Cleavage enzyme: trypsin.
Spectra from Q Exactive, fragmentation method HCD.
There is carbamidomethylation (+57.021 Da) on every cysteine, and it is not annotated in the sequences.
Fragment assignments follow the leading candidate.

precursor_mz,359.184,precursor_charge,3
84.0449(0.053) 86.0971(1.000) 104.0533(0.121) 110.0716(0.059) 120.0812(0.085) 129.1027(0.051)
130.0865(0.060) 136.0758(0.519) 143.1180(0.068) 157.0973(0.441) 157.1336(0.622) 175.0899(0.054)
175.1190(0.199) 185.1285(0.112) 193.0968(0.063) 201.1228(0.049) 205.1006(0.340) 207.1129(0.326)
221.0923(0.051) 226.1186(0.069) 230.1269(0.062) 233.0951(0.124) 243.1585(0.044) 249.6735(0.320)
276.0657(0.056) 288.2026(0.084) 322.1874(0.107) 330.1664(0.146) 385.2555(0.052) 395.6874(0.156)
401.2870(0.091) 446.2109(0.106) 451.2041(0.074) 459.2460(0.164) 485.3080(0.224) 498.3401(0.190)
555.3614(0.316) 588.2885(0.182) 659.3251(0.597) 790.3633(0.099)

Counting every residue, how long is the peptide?
Its length is 9 residues.

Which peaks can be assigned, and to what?
175.1190 → y(1)+
322.1874 → y(2)+
459.2460 → y(3)+
230.1269 → y(3)++
588.2885 → y(4)+
659.3251 → y(5)+
330.1664 → y(5)++
790.3633 → y(6)+
395.6874 → y(6)++
446.2109 → y(7)++
185.1285 → b(2)+
157.1336 → a(2)+
205.1006 → internal-TM-CO
233.0951 → internal-TM
84.0449 → imm. E-H2O
86.0971 → imm. L/I
104.0533 → imm. M
110.0716 → imm. H
120.0812 → imm. F

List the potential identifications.
ALTMAEHFR - 99%